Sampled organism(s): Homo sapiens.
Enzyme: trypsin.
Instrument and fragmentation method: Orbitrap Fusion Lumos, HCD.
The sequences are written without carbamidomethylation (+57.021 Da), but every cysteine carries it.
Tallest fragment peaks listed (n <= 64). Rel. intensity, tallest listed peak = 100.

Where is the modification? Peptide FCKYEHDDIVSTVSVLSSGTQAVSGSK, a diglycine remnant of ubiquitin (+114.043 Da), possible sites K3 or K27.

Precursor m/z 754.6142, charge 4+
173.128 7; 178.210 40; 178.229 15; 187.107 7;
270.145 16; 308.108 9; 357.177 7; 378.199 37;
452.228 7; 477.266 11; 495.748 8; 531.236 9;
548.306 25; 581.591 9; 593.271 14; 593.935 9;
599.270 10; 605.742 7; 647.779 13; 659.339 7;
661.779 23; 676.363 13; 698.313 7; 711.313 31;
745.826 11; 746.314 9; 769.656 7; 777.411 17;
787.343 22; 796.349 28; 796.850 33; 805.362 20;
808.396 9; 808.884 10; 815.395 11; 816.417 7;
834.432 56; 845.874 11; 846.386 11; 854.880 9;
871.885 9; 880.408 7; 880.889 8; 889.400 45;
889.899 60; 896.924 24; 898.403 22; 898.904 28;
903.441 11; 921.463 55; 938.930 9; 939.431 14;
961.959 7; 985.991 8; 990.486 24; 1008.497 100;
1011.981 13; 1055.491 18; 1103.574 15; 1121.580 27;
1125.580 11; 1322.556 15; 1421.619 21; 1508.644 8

Modification at K3 explains y9 at 834.432, y10 at 921.463 and y11 at 1008.497; modification at K27 does not. The modified residue is K3: FCK[GG]YEHDDIVSTVSVLSSGTQAVSGSK.

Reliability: secure
Peak identities: y4 378.199, y5 +V 477.266, y6 +A 548.306, y7 +Q 676.363, y8 +T 777.411, y9 +G 834.432, y10 +S 921.463, y11 +S 1008.497, y12 +L 1121.580, b2 +FC 308.108, b9 1322.556, b9^2+ 661.779, b10 +V 1421.619, b10^2+ 711.313, b11 +S 1508.644, b13^2+ +TV 854.880, b14^2+ +S 898.403, b14^3+ 599.270, y7-NH3 659.339, y9-H2O 816.417, y10-H2O^2+ 452.228, y11-H2O 990.486, y11-H2O^2+ 495.748, y12-H2O 1103.574, b11-H2O^2+ 745.826, b11-NH3^2+ 746.314, b12-H2O^2+ 796.349, b13-H2O^2+ 845.874, b14-H2O^2+ 889.400, b15-H2O^2+ 938.930, b15-NH3^2+ 939.431, internal VS 187.107, b12-H2O^2+ iso1 796.850, b14-H2O^2+ iso1 889.899, b14^2+ iso1 898.904